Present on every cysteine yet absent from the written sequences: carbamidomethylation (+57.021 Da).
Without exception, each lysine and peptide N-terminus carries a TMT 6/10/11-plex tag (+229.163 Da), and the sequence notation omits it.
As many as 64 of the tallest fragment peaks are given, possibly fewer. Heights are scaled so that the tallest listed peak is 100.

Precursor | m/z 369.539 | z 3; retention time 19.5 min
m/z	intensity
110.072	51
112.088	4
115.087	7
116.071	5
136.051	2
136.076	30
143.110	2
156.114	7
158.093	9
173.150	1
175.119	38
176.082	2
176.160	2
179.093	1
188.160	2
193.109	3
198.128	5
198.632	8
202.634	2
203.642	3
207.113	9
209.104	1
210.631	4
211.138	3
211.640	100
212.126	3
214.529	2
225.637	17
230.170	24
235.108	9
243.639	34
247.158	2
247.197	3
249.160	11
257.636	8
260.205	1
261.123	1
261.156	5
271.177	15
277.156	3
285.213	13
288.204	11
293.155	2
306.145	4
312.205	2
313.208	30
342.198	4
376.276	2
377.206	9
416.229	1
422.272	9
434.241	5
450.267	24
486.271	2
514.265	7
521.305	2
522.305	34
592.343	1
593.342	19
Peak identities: y1+ +R (175.12), y2+ +I (288.20), y4+ +AY (522.31), y5+ +A (593.34), b1+ +M[+15.9949] (377.21), b2+ +H (514.27), b2++ (257.64), b3++ +A (293.16), y1-NH3+ (158.09), y2-NH3+ (271.18), y3-NH3+ (434.24), b2-CH4SO+ (450.27), b3-CH4SO+ (521.31), b4-CH4SO+ (592.34), a2+ (486.27), int AAY (306.15), imm(H) (110.07), imm(R-NH3) (112.09), imm(Y) (136.08), intact tag (230.17)
Assignment: M[+15.9949]HAAYIR (fairly confident, 95%)
Mods: oxidation on M1; Share of listed intensity explained: 48%; Backbone bonds with an ion: 5 of 6; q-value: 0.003; Protein: NADH dehydrogenase [ubiquinone] iron-sulfur protein 2, mitochondrial (Ndufs2, Q91WD5); Location: 222-228; Protein's organism: Mus musculus; Measured neutral mass: 1105.595 Da

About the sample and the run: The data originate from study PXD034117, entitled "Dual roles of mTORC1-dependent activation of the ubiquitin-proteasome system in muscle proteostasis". Species of origin: Mus musculus. The sample: material: skeletal muscle. Protease for the digest: trypsin. Source instrument: Q Exactive HF.